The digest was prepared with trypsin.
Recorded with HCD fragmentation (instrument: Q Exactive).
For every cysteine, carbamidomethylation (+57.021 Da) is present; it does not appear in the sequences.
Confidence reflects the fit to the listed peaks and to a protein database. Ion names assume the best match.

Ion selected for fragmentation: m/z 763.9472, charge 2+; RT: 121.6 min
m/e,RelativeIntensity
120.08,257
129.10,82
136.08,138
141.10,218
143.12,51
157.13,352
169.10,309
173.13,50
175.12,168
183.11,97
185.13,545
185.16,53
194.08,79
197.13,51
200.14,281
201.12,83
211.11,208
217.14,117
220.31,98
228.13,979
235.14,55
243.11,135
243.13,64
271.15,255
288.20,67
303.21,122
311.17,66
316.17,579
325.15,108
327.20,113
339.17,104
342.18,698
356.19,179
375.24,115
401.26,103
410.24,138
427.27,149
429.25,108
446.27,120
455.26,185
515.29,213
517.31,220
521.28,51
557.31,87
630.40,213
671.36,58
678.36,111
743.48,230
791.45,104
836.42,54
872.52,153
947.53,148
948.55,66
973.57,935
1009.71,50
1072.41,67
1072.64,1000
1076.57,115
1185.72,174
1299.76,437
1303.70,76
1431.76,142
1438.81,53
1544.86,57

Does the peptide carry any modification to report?
None.

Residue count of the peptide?
The peptide has 14 residues.

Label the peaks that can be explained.
1072.64 is y10+; 228.13 is b2+; 973.57 is y9+; 342.18 is b3+; 1299.76 is y12+; 200.14 is a2+; 743.48 is y7+; 517.31 is y5+; 630.40 is y6+; 211.11 is b2-NH3+; 455.26 is b4+; 356.19 is int. QNI; 1185.72 is y11+; 175.12 is y1+; 872.52 is y8+; 427.27 is a4+; 243.11 is int. QN; 446.27 is y4+; 375.24 is y3+; 327.20 is int. NIV; 429.25 is y4-NH3+; 325.15 is b3-NH3+; 183.11 is int. VT-H2O; 201.12 is int. VT; 288.20 is y2+; 243.13 is int. EI; 173.13 is int. VT-CO

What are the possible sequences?
VQNIVTEIIAASIR (99%)
Further peaks fit a co-eluting peptide: ALMIPAFLGANIEGVLYPDRK, charge 3, m/z 763.42; its peaks: 185.13 is b2+; 303.21 is y2+; 316.17 is b3+; 515.29 is y4+; 678.36 is y5+; 791.45 is y6+; 947.53 is y8+; 1076.57 is y9+; 1303.70 is y11+; 1431.76 is y13+